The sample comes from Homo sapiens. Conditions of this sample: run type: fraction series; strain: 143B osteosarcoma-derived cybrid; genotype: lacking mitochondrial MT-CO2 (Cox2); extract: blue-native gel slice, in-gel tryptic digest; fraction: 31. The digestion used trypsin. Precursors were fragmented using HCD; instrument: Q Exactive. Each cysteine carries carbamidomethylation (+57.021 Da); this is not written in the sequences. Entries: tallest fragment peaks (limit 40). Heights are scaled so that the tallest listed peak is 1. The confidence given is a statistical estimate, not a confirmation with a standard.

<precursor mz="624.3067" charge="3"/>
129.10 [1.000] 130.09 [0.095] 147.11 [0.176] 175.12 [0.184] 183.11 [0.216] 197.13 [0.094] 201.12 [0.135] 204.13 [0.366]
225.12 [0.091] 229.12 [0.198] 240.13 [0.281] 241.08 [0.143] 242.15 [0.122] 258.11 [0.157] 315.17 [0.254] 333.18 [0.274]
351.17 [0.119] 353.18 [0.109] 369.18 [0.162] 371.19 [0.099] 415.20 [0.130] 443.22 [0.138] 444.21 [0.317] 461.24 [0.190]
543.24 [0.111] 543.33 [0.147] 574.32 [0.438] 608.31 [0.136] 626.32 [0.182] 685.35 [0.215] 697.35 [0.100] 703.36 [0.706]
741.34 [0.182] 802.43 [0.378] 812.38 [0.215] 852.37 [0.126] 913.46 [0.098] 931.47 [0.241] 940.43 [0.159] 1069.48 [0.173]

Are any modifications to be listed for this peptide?
Affirmative: cyclisation to pyroglutamate on the N-terminus.

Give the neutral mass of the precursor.
1869.898 Da, where the mass equals 3 times (m/z − 1.00728).

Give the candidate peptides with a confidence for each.
1. (pyro)-QKEKEDAQEVELQEGK, probability 99%

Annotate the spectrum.
129.10 y1-H2O; 703.36 y6; 574.32 y5; 802.43 y7; 204.13 y2; 444.21 y4-NH3; 240.13 b2; 333.18 y3; 315.17 y3-H2O; 931.47 y8; 812.38 b7; 685.35 y6-H2O; 229.12 int(EV); 461.24 y4; 741.34 b6; 147.11 y1; 1069.48 b9; 369.18 b3; 940.43 b8; 258.11 int(QE); 443.22 y4-H2O; 201.12 int(EV-CO); 242.15 int(LQ); 351.17 b3-H2O; 353.18 int(ELQ-H2O); 371.19 int(ELQ); 913.46 y8-H2O; 130.09 y1-NH3